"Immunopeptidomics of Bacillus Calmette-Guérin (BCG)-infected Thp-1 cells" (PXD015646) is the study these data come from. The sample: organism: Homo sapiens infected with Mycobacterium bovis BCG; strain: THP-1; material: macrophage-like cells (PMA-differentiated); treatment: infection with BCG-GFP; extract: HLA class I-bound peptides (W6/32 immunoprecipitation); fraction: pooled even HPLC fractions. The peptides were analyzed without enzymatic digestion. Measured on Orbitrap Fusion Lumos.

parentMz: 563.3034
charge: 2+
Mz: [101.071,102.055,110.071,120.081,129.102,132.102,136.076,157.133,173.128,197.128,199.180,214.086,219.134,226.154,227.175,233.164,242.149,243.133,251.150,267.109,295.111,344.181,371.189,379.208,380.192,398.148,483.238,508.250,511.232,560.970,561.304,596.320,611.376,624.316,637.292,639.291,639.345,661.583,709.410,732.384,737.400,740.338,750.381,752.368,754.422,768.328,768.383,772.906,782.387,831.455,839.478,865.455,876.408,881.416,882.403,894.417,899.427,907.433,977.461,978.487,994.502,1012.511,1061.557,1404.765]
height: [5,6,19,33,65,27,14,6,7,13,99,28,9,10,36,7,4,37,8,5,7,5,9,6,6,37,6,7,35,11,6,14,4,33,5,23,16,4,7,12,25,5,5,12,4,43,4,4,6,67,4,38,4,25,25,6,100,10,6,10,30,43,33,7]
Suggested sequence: LLMEHIQEI, probability 99%
Modified residues: none
Calculated monoisotopic mass: 1124.5900 Da
Matched intensity: 59%
Backbone bonds with an ion: 8 of 8
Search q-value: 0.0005
Protein: CDK5 regulatory subunit-associated protein 2 (CDK5RAP2, Q96SN8)
Protein positions: 1394-1402
Assignments: 132.10 -> y1, 639.35 -> y5, 768.38 -> y6, 899.43 -> y7, 1012.51 -> y8, 227.18 -> b2, 624.32 -> b5, 737.40 -> b6, 865.46 -> b7, 994.50 -> b8, 243.13 -> y2-H2O, 371.19 -> y3-H2O, 750.38 -> y6-H2O, 881.42 -> y7-H2O, 882.40 -> y7-NH3, 199.18 -> a2, 596.32 -> a5, 709.41 -> a6, 242.15 -> IQ internal, 251.15 -> HI internal, 267.11 -> EH internal, 379.21 -> HIQ internal, 380.19 -> EHI internal, 398.15 -> MEH internal, 508.25 -> EHIQ internal, 511.23 -> LMEH internal, 101.07 -> Imm-Q, 102.06 -> Imm-E, 110.07 -> Imm-H